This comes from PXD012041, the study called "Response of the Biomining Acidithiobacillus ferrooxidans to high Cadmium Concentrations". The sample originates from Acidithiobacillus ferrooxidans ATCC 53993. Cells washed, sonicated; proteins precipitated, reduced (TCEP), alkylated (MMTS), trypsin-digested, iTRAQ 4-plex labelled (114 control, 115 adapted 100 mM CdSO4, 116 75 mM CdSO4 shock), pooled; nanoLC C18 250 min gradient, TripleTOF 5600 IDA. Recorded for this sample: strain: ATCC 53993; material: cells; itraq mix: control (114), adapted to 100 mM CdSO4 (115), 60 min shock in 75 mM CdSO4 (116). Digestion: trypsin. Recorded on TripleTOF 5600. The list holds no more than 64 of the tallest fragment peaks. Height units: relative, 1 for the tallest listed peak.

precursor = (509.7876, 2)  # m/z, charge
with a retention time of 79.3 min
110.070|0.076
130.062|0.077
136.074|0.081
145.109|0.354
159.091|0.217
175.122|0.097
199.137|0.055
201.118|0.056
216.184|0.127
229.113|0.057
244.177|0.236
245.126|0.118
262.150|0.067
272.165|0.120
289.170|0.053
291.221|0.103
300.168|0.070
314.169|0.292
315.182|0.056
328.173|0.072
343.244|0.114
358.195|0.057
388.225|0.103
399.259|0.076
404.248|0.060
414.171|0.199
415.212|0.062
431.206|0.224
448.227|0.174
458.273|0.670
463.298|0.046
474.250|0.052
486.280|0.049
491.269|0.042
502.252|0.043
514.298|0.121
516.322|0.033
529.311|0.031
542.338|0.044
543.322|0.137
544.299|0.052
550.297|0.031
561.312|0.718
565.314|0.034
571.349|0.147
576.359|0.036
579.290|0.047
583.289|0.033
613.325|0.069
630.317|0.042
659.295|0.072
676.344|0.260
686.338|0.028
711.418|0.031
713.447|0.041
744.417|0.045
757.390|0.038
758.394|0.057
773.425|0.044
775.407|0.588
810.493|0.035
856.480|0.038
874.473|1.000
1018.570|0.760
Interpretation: (itraq4)-VVDIWSR (99%)
Modified residues: an iTRAQ 4-plex tag on the N-terminus
Molecular formula: C44[13C]3H75N12[15N]O12
Bonds covered: 5 of 6
Source protein: DNA-directed RNA polymerase subunit beta' (rpoC, A0A179B8W5)
Species: Acidithiobacillus ferrooxidans
Measured neutral mass: 1017.561 Da
Residues the ladder does not order: S6-R7
Marked peaks:
145.11 → whole tag
159.09 → imm W
216.18 → a1
244.18 → b1
245.13 → y2-NH3
262.15 → y2
300.17 → internal-IW
343.24 → b2
431.21 → y3-NH3
448.23 → y3
458.27 → b3
561.31 → y4
571.35 → b4
676.34 → y5
757.39 → y6-H2O
775.41 → y6
1018.57 → prec